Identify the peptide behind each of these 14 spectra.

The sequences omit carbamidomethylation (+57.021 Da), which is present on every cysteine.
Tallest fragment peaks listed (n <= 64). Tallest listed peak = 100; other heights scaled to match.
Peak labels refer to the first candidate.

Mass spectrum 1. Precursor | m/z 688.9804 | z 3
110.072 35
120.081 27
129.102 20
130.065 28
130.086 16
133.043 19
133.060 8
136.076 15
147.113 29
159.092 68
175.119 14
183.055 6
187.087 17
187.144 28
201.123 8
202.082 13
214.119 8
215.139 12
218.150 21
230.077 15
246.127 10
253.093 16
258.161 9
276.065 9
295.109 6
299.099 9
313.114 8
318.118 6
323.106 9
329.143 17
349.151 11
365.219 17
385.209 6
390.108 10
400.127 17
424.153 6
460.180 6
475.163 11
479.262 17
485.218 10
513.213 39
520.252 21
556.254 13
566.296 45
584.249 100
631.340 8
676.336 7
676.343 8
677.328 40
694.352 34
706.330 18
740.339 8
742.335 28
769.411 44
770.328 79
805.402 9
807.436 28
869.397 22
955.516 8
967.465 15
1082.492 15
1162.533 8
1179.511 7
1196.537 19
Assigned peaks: y1 (147.113) | y2 (218.150) | y3 (365.219) | y4 (479.262) | y5 (566.296) | y6 (694.352) | y7 (807.436) | y8 (967.465) | y9 (1082.492) | y10 (1196.537) | b2 (253.093) | b3 (400.127) | b4 (513.213) | b5 (584.249) | b6 (770.328) | b7 (869.397) | y1-H2O (129.102) | y1-NH3 (130.086) | y2-NH3 (201.123) | y6-H2O (676.343) | y6-NH3 (677.328) | y10-NH3 (1179.511) | b5-CH4SO (520.252) | b6-CH4SO (706.330) | b7-CH4SO (805.402) | a4 (485.218) | a5 (556.254) | a6 (742.335) | internal-SN (202.082) | internal-VN (214.119) | internal-ND (230.077) | internal-DC (276.065) | internal-VND (329.143) | internal-SNF (349.151) | internal-NDC (390.108) | imm(H) (110.072) | imm(F) (120.081) | imm(C(cam)) (133.043) | imm(W) (159.092)
Sequences that fit:
1. HDM(ox)LAWVNDCLQSNFAK, probability 0.99

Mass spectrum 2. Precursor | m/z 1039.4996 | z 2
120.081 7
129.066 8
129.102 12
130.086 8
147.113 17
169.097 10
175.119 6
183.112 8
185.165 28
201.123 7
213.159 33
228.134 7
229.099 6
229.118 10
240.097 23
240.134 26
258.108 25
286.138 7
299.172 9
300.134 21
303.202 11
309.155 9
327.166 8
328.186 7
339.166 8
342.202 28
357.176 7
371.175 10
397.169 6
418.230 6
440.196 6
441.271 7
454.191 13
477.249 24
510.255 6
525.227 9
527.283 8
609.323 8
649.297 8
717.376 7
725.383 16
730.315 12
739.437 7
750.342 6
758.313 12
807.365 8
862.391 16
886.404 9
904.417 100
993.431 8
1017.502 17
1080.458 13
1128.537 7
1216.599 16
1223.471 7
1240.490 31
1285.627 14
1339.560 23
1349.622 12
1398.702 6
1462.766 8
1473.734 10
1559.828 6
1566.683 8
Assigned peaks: y1 (147.113) | y3 (303.202) | y4 (418.230) | y8 (862.391) | y9 (993.431) | y10 (1080.458) | y11 (1240.490) | y12 (1339.560) | y14 (1566.683) | b2 (213.159) | b3 (342.202) | b4 (441.271) | b7 (739.437) | b11 (1216.599) | y1-H2O (129.102) | y1-NH3 (130.086) | y11-NH3 (1223.471) | b6-NH3 (609.323) | b12-H2O (1285.627) | a2 (185.165) | internal-ANL (299.172) | internal-VEV (328.186)
Sequences that fit:
1. LVEVANLVCSMSNNEDGVK, probability 0.99

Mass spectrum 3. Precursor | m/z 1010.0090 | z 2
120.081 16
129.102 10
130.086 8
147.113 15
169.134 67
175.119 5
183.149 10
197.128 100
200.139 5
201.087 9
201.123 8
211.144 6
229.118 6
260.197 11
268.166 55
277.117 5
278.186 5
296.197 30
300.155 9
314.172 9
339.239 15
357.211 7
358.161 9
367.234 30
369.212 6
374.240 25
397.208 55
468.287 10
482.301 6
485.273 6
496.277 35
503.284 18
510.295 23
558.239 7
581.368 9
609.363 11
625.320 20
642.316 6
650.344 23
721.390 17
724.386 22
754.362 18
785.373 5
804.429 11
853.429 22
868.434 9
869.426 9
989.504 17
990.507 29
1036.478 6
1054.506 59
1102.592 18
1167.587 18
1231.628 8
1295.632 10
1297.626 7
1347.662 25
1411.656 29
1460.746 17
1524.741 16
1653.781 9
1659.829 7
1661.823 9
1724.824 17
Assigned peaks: y1 (147.113) | y2 (260.197) | y3 (374.240) | y4 (503.284) | y6 (721.390) | y11 (1295.632) | b2 (197.128) | b3 (296.197) | b4 (367.234) | b5 (496.277) | b6 (609.363) | b7 (724.386) | b8 (853.429) | y1-H2O (129.102) | y1-NH3 (130.086) | y3-NH3 (357.211) | y4-H2O (485.273) | y7-CH4SO (804.429) | y9-CH4SO (989.504) | y9-NH3 (1036.478) | y10-CH4SO (1102.592) | y11-CH4SO (1231.628) | y15-CH4SO (1659.829) | b3-H2O (278.186) | a2 (169.134) | a4 (339.239) | a6 (581.368) | internal-AE (201.087) | internal-LD-CO (201.123) | internal-LD (229.118) | internal-PVA (268.166) | internal-FE (277.117) | internal-VAE (300.155) | internal-AEL (314.172) | internal-ELD (358.161) | internal-PVAE (397.208) | internal-PVAEL (510.295) | internal-PVAELD (625.320) | imm(F) (120.081)
Sequences that fit:
1. VPVAELDEIGQM(ox)AFENIK, probability 0.99

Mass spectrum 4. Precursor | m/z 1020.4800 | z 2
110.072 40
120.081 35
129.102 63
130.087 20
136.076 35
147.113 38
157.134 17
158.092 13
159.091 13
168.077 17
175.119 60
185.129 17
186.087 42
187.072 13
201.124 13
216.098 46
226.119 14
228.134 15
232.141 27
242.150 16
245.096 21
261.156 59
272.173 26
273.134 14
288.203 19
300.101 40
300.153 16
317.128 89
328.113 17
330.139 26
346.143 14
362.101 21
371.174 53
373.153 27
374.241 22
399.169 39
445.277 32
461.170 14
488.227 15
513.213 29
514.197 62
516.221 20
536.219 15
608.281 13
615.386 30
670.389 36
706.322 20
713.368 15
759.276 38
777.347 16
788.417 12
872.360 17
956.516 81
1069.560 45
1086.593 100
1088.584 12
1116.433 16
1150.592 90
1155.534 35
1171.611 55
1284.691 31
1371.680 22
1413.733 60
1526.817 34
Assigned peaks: y1 (147.113) | y2 (261.156) | y3 (374.241) | y4 (445.277) | y6 (615.386) | y10 (1150.592) | b2 (186.087) | b3 (317.128) | y1-H2O (129.102) | y1-NH3 (130.087) | y10-CH4SO (1086.593) | b2-H2O (168.077) | b3-NH3 (300.101) | b4-NH3 (399.169) | b5-H2O (513.213) | b5-NH3 (514.197) | b7-H2O (759.276) | b8-H2O (872.360) | a2 (158.092) | internal-GLA (242.150) | internal-MVD (346.143) | internal-DMD (362.101) | internal-PM(ox)Q (373.153) | internal-VDMD (461.170) | internal-PM(ox)QY (536.219) | internal-PM(ox)QYGL (706.322) | imm(Y) (136.076)
Sequences that fit:
1. QGMVDMDIPM(ox)QYGLAINK, probability 0.90

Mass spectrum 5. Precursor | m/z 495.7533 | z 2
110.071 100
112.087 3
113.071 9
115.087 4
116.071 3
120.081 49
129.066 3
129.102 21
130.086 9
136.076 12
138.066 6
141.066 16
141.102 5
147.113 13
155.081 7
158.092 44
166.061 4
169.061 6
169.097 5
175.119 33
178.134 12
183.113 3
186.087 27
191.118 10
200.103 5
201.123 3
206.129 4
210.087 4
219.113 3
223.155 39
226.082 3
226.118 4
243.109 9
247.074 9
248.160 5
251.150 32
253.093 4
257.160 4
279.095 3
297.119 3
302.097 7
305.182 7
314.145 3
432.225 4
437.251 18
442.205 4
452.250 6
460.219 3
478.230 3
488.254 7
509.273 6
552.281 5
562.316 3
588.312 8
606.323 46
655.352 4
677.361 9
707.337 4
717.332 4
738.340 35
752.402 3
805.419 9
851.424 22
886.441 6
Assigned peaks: y1 (147.113) | y2 (248.160) | y3 (305.182) | y4 (452.250) | y5 (509.273) | y6 (606.323) | y7 (677.361) | y9 (805.419) | b2 (186.087) | b3 (243.109) | b4 (314.145) | y1-H2O (129.102) | y1-NH3 (130.086) | y6-H2O (588.312) | b2-NH3 (169.061) | b3-NH3 (226.082) | b4-NH3 (297.119) | a2 (158.092) | internal-AGA (200.103) | internal-APG (226.118) | internal-PGFGT (460.219) | imm(F) (120.081)
Sequences that fit:
1. NAGAAPGFGTK, probability 0.99

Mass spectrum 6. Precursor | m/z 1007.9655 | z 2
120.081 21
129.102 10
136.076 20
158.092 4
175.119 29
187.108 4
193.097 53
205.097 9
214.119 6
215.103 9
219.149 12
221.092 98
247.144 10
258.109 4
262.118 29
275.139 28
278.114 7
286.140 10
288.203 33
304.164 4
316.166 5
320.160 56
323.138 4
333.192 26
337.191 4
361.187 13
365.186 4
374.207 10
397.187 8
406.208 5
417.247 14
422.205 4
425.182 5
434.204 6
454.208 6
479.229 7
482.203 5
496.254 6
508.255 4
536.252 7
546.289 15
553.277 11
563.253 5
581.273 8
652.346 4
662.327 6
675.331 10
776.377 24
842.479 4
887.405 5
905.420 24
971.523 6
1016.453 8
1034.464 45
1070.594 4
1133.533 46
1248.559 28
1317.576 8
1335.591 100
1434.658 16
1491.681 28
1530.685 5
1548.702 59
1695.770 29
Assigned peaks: y1 (175.119) | y2 (288.203) | y3 (417.247) | y4 (546.289) | y5 (675.331) | y6 (776.377) | y7 (905.420) | y8 (1034.464) | y9 (1133.533) | y10 (1248.559) | y11 (1335.591) | y12 (1434.658) | y13 (1491.681) | y14 (1548.702) | y15 (1695.770) | b2 (221.092) | b3 (320.160) | b6 (581.273) | y1-NH3 (158.092) | y7-H2O (887.405) | y8-H2O (1016.453) | y11-H2O (1317.576) | y14-H2O (1530.685) | b7-H2O (662.327) | a2 (193.097) | a6 (553.277) | internal-VS (187.108) | internal-FG (205.097) | internal-GGV (214.119) | internal-DV (215.103) | internal-VF-CO (219.149) | internal-VF (247.144) | internal-FGG (262.118) | internal-VFG (304.164) | internal-VFGG (361.187) | imm(F) (120.081) | imm(Y) (136.076)
Sequences that fit:
1. GYVFGGVSDVEETEEELR, probability 0.99

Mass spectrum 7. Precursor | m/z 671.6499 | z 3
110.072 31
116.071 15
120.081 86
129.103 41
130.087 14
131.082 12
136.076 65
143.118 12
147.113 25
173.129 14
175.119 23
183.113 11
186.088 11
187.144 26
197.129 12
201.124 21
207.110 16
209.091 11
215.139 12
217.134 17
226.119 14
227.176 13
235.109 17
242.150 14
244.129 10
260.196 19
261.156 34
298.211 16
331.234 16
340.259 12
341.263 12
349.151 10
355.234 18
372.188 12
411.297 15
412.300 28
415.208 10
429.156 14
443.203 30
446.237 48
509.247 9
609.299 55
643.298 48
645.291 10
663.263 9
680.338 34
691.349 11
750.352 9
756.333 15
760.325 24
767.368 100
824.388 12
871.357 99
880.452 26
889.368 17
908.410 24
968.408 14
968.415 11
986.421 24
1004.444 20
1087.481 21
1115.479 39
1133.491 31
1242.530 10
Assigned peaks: y1 (147.113) | y2 (261.156) | y2 2+ (131.082) | y4 (446.237) | y5 (609.299) | y6 (680.338) | y7 (767.368) | y8 (880.452) | b8 (889.368) | b9 (986.421) | b10 (1133.491) | y1-H2O (129.103) | y1-NH3 (130.087) | y2-NH3 (244.129) | y3-NH3 (372.188) | b2-H2O (209.091) | b4-H2O (443.203) | b7-H2O (756.333) | b8-H2O (871.357) | b9-H2O (968.408) | b10-H2O (1115.479) | internal-IS-CO (173.129) | internal-IS-H2O (183.113) | internal-GQ (186.088) | internal-IS (201.124) | internal-AY (235.109) | internal-YGQ (349.151) | imm(H) (110.072) | imm(F) (120.081) | imm(Y) (136.076)
Sequences that fit:
1. EPPHPTDDPFISAYGQNK, probability 0.99

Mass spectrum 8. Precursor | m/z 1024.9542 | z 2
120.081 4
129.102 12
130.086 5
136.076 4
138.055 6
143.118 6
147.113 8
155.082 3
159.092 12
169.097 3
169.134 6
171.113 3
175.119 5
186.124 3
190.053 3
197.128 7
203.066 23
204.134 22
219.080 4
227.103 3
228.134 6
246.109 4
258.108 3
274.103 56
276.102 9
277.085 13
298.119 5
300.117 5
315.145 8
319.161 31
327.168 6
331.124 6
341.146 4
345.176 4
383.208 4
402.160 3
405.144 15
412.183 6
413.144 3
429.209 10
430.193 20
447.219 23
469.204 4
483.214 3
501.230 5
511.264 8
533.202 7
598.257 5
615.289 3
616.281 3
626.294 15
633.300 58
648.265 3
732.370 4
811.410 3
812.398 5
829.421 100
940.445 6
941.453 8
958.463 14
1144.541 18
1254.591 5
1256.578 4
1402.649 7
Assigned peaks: y1 (147.113) | y2 (204.134) | y3 (319.161) | y4 (447.219) | y5 (633.300) | y6 (732.370) | y7 (829.421) | y8 (958.463) | y9 (1144.541) | b2 (203.066) | b3 (274.103) | b5 (430.193) | b6 (501.230) | b7 (648.265) | y1-H2O (129.102) | y1-NH3 (130.086) | y2-H2O (186.124) | y4-H2O (429.209) | y5-H2O (615.289) | y7-H2O (811.410) | y7-NH3 (812.398) | y8-H2O (940.445) | y10-H2O (1254.591) | b5-H2O (412.183) | a3 (246.109) | internal-AV-CO (143.118) | internal-PV-CO (169.134) | internal-AV (171.113) | internal-PV (197.128) | internal-AM(ox) (219.080) | internal-EP (227.103) | internal-AVG (228.134) | internal-EQ (258.108) | internal-GAM(ox) (276.102) | internal-M(ox)E (277.085) | internal-QW (315.145) | internal-PVW (383.208) | internal-M(ox)EQ (405.144) | internal-PVWQ (511.264) | internal-PVWQD (626.294) | imm(W) (159.092)
Sequences that fit:
1. SDAVGAM(ox)EQWEPVWQDGK, probability 0.98

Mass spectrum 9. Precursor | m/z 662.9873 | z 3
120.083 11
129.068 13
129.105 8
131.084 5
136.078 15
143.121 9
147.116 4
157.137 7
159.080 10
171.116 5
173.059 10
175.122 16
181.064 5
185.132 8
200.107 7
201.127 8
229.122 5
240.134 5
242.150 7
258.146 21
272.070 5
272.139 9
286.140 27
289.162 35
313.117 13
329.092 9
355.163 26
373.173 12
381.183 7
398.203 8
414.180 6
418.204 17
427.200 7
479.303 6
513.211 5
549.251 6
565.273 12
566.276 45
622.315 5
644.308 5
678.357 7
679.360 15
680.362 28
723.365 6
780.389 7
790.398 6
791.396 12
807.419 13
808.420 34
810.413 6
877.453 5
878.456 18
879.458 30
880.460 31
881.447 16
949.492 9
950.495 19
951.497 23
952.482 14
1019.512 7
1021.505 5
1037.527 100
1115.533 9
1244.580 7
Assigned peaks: y1 (147.116) | y4 (479.303) | y6 (723.365) | y7 (780.389) | y8 (881.447) | y9 (952.482) | y10 (1115.533) | y11 (1244.580) | b6 (644.308) | b2-H2O (272.070) | b3-H2O (329.092) | b5-H2O (513.211) | imm(F) (120.083) | imm(Y) (136.078)
Sequences that fit:
1. ECGIAIVEYATGEDGFKK, probability 0.90

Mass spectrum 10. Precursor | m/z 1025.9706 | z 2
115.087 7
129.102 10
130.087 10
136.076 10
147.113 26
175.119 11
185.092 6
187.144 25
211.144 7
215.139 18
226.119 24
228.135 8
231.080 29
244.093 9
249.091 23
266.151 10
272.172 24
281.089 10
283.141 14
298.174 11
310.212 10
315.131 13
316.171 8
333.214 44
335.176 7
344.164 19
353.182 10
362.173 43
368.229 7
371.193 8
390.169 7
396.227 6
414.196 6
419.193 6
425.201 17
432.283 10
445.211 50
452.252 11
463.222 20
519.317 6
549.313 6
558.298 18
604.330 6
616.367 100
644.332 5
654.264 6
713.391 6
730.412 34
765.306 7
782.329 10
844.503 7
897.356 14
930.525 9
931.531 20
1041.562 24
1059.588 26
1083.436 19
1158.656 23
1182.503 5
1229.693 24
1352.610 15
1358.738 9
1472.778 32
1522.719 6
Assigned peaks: y1 (147.113) | y3 (425.201) | y6 (782.329) | y7 (897.356) | y8 (1083.436) | y9 (1182.503) | y11 (1352.610) | y13 (1522.719) | y1-H2O (129.102) | y1-NH3 (130.087) | y6-NH3 (765.306) | imm(Y) (136.076)
Sequences that fit:
1. SSEPQGLGLVWDQNDYDK, probability 0.90

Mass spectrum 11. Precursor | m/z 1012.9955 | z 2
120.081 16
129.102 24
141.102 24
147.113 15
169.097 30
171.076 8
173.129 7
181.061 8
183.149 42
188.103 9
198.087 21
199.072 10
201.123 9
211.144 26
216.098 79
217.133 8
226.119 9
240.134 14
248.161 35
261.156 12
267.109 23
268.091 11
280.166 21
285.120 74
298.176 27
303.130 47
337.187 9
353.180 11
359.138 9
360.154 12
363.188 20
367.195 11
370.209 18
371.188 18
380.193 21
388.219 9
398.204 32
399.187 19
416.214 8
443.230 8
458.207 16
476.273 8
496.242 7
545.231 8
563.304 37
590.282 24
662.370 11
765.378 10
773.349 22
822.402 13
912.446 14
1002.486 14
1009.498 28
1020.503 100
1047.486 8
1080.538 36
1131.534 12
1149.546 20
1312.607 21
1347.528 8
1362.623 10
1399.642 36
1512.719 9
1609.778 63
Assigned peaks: y1 (147.113) | y2 (248.161) | y3 (363.188) | y4 (476.273) | y5 (563.304) | y6 (662.370) | y7 (822.402) | y9 (1020.503) | y10 (1149.546) | y11 (1312.607) | y12 (1399.642) | y13 (1512.719) | y14 (1609.778) | b2 (216.098) | b3 (303.130) | b4 (416.214) | y1-H2O (129.102) | y9-H2O (1002.486) | y10-H2O (1131.534) | b2-H2O (198.087) | b2-NH3 (199.072) | b3-H2O (285.120) | b4-H2O (398.204) | b4-NH3 (399.187) | b5-NH3 (496.242) | a2 (188.103) | a4 (388.219) | internal-SL-CO (173.129) | internal-LP-CO (183.149) | internal-SL (201.123) | internal-LP (211.144) | internal-SLP-H2O (280.166) | internal-SLP (298.176) | internal-PTC (359.138) | internal-PTCV (458.207) | internal-PLSYE (590.282)
Sequences that fit:
1. QSSLPLSYEPTCVSIDTK, probability 0.99

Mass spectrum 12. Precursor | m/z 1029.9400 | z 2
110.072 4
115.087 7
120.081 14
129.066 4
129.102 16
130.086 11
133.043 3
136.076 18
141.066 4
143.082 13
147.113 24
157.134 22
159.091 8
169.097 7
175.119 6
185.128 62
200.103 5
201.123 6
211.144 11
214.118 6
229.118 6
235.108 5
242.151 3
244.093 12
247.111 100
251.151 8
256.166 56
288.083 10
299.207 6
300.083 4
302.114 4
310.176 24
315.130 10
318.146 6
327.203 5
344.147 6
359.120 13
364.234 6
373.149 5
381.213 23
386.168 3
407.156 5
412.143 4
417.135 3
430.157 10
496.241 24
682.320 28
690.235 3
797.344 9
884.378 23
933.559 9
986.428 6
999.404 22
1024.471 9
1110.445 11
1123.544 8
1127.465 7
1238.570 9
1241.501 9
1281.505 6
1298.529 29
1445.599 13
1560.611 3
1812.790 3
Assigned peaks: y1 (147.113) | y2 (310.176) | y3 (381.213) | y4 (496.241) | y5 (682.320) | y6 (797.344) | y7 (884.378) | y8 (999.404) | y9 (1127.465) | y10 (1241.501) | y11 (1298.529) | y12 (1445.599) | y13 (1560.611) | b2 (185.128) | b3 (256.166) | b4 (327.203) | y1-H2O (129.102) | y1-NH3 (130.086) | y9-NH3 (1110.445) | y11-NH3 (1281.505) | a2 (157.134) | a4 (299.207) | internal-AA-CO (115.087) | internal-AG (129.066) | internal-AA (143.082) | internal-AAG (200.103) | internal-AAA (214.118) | internal-AY (235.108) | internal-QD (244.093) | internal-GDD (288.083) | internal-DW (302.114) | internal-AAGD (315.130) | internal-AGDD (359.120) | internal-WDA (373.149) | imm(F) (120.081) | imm(Y) (136.076) | imm(W) (159.091)
Sequences that fit:
1. LAAAGDDFGNQDSDWDAYK, probability 0.99

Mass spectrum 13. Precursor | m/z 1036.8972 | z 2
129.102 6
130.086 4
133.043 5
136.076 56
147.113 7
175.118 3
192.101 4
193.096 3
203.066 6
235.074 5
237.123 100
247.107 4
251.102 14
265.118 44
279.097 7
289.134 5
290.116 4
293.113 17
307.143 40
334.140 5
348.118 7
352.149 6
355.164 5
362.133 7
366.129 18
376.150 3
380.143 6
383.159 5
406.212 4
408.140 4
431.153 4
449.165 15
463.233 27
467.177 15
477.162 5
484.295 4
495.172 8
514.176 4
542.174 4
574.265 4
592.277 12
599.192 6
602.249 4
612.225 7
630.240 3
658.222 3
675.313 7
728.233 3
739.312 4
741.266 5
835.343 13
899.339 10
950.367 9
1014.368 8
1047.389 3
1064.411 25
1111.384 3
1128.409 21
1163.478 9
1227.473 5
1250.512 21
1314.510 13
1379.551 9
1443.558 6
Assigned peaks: y1 (147.113) | y2 (307.143) | y3 (406.212) | y4 (463.233) | y5 (592.277) | y6 (739.312) | y7 (899.339) | y8 (1014.368) | y9 (1128.409) | y10 (1227.473) | y11 (1314.510) | y12 (1443.558) | b2 (265.118) | b3 (352.149) | b4 (467.177) | b5 (630.240) | y1-H2O (129.102) | y1-NH3 (130.086) | y2-H2O (289.134) | y2-NH3 (290.116) | y5-H2O (574.265) | y6-CH4SO (675.313) | y7-CH4SO (835.343) | y8-CH4SO (950.367) | y9-CH4SO (1064.411) | y9-NH3 (1111.384) | y10-CH4SO (1163.478) | y11-CH4SO (1250.512) | y12-CH4SO (1379.551) | b2-H2O (247.107) | b3-H2O (334.140) | b4-H2O (449.165) | b5-H2O (612.225) | b6-H2O (741.266) | a2 (237.123) | a5 (602.249) | internal-SD (203.066) | internal-YS (251.102) | internal-DY (279.097) | internal-YE (293.113) | internal-YSD-H2O (348.118) | internal-YES-H2O (362.133) | internal-YSD (366.129) | internal-YES (380.143) | internal-DYE (408.140) | internal-SDYE (495.172) | imm(C(cam)) (133.043) | imm(Y) (136.076)
Sequences that fit:
1. TYSDYESVNDCM(ox)EGVCK, probability 0.99

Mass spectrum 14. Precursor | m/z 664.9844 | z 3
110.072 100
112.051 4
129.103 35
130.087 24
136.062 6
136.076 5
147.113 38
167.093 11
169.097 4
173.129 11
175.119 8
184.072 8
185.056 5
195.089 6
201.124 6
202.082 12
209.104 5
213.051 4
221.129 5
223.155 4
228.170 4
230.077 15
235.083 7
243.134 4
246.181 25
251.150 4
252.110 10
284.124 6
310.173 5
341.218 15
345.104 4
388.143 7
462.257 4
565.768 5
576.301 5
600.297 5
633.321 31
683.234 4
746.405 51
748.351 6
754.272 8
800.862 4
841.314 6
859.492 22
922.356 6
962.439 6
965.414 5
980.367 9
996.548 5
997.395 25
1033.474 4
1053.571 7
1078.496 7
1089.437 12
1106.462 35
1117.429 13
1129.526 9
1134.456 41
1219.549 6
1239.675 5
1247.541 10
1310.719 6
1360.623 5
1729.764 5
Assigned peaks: y1 (147.113) | y2 (246.181) | y4 (462.257) | y5 (576.301) | y6 (633.321) | y7 (746.405) | y8 (859.492) | y9 (996.548) | y10 (1053.571) | y12 (1239.675) | y13 (1310.719) | b2 (230.077) | b3 (345.104) | b6 (683.234) | b7 (754.272) | b8 (841.314) | b10 (997.395) | b11 (1134.456) | b12 (1247.541) | b13 (1360.623) | y1-H2O (129.103) | y1-NH3 (130.087) | y2-H2O (228.170) | b2-NH3 (213.051) | b10-NH3 (980.367) | b11-NH3 (1117.429) | b16-H2O 2+ (800.862) | b17-H2O (1729.764) | a2 (202.082) | a11 (1106.462) | a12 (1219.549) | internal-GH-CO (167.093) | internal-GH (195.089) | internal-HA (209.104) | internal-HI-CO (223.155) | internal-HI (251.150) | internal-NH (252.110) | imm(H) (110.072)
Sequences that fit:
1. NDDSNHASVGHILGNSEVK, probability 0.99

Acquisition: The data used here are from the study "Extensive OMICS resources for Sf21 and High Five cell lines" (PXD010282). The study covers Spodoptera frugiperda and Trichoplusia ni. Protein digestion was performed with trypsin. Fragment m/z values are singly charged equivalents where a charge could be assigned, and as recorded otherwise.